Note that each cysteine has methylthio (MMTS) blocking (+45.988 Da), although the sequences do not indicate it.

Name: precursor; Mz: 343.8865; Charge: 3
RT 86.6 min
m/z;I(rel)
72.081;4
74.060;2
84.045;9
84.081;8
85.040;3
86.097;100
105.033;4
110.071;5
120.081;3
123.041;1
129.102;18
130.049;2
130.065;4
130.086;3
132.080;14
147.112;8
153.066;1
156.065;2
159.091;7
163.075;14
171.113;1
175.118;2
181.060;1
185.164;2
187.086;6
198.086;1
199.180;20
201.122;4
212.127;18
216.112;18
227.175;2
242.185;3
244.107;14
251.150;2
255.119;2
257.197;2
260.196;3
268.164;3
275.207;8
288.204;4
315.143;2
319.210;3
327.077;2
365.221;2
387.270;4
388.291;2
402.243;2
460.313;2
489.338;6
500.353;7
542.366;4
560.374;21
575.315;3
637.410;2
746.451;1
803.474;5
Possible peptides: {"LIGWATIKK": "99%"}
PTMs: none | Elemental formula: C50H84N12O11 | Share of listed intensity explained: 65% | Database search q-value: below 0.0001 | Taxon: Saccharomyces cerevisiae | Measured neutral mass: 1028.638 Da | Residues whose order the peaks leave open: none
Explained peaks: 74.060 [y1^2]; 84.081 [immonium K-17]; 86.097 [immonium L/I]; 129.102 [y1-18]; 130.086 [y1-17]; 147.112 [y1]; 159.091 [immonium W]; 171.113 [IG internal]; 199.180 [a2]; 216.112 [GW-28 internal]; 227.175 [b2]; 242.185 [IK internal]; 244.107 [GW internal]; 257.197 [y2-18]; 275.207 [y2]; 315.143 [GWA internal]; 365.221 [y6-17^2]; 388.291 [y3]; 402.243 [y7^2]; 489.338 [y4]; 542.366 [y5-18]; 560.374 [y5]; 746.451 [y6]; 803.474 [y7]

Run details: Source species: Saccharomyces cerevisiae. Sample details: material: whole cell lysate, affinity pulldown eluate; medium: YPD; time: mid-exponential phase. Cleaved with trypsin. For these measurements the instrument was Q Exactive.